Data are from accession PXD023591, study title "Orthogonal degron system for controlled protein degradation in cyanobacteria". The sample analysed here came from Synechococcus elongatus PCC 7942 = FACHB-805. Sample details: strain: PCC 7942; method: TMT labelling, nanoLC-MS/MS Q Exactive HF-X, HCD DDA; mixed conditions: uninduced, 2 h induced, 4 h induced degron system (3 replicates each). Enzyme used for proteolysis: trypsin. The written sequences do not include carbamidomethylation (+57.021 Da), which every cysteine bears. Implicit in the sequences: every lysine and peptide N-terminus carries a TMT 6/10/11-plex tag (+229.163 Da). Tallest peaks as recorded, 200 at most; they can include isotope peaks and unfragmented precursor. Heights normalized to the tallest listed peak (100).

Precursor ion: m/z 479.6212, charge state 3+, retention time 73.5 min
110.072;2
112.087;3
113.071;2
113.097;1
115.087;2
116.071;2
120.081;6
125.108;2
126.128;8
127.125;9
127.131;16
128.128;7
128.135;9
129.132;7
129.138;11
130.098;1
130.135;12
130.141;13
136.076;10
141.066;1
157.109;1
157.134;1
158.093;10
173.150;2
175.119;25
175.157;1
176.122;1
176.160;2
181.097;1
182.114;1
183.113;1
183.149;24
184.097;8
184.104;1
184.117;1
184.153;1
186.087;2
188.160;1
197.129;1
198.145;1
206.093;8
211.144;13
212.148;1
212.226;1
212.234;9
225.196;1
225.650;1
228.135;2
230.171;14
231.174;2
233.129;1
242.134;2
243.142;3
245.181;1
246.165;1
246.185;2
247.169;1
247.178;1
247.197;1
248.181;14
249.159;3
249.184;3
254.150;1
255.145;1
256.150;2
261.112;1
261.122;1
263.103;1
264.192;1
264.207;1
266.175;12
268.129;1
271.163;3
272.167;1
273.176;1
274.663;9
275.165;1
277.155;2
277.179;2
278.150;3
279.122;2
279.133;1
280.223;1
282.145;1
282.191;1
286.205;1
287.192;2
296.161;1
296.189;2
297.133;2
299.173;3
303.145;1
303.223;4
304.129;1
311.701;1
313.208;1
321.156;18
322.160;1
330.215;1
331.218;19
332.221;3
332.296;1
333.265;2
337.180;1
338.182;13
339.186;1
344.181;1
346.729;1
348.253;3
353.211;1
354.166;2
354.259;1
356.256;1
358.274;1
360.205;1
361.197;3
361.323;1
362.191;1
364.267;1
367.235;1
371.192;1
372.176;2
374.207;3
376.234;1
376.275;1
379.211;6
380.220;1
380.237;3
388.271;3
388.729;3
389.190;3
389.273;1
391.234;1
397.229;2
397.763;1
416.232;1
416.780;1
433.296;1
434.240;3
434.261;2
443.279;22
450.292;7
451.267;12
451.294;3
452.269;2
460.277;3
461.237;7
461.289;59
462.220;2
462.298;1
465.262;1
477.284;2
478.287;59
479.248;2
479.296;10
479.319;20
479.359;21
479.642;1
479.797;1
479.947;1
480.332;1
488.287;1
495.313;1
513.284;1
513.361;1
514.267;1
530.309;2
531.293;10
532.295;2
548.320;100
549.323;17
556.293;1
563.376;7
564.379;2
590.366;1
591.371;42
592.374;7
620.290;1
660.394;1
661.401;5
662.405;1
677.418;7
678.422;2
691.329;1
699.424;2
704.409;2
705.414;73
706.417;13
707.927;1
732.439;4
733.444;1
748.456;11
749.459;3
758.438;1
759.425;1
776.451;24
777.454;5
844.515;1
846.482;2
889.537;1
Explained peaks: {"175.119": "y_1+", "338.182": "y_2+", "451.267": "y_3+", "548.320": "y_4+", "274.663": "y_4++", "661.401": "y_5+", "732.439": "y_6+", "846.482": "y_7+", "331.218": "b_1+", "591.371": "b_3+", "705.414": "b_4+", "776.451": "b_5+", "889.537": "b_6+", "157.109": "y_1-H2O+", "158.093": "y_1-NH3+", "321.156": "y_2-NH3+", "434.240": "y_3-NH3+", "530.309": "y_4-H2O+", "531.293": "y_4-NH3+", "460.277": "b_2-H2O+", "758.438": "b_5-H2O+", "759.425": "b_5-NH3+", "303.223": "a_1+", "450.292": "a_2+", "563.376": "a_3+", "677.418": "a_4+", "748.456": "a_5+", "183.149": "internal LP-CO", "186.087": "internal NA", "211.144": "internal LP", "228.135": "internal IN", "249.159": "internal IY-CO", "277.155": "internal IY", "299.173": "internal INA", "374.207": "internal PIY", "112.087": "immonium R-NH3", "120.081": "immonium F", "136.076": "immonium Y", "230.171": "tag ion", "126.128": "reporter ion", "127.125": "reporter ion", "127.131": "reporter ion", "128.128": "reporter ion", "128.135": "reporter ion", "129.132": "reporter ion", "129.138": "reporter ion", "130.135": "reporter ion", "130.141": "reporter ion", "176.122": "y_1+ isotope", "212.148": "internal LP isotope", "231.174": "tag ion isotope", "275.165": "y_4++ isotope", "322.160": "y_2-NH3+ isotope", "332.221": "b_1+ isotope", "339.186": "y_2+ isotope", "451.294": "a_2+ isotope", "452.269": "y_3+ isotope", "532.295": "y_4-NH3+ isotope", "549.323": "y_4+ isotope", "564.379": "a_3+ isotope", "592.374": "b_3+ isotope", "662.405": "y_5+ isotope", "678.422": "a_4+ isotope", "706.417": "b_4+ isotope", "733.444": "y_6+ isotope", "749.459": "a_5+ isotope", "777.454": "b_5+ isotope"}
Shortlist:
  TFINALPIYR: 0.99
Formula: C66[13C]4H110N15[15N]O16 | Monoisotopic mass: 1435.8390 Da | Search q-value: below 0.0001 | Observed mass: 1435.842 Da | Order not shown by the fragments: F2-I3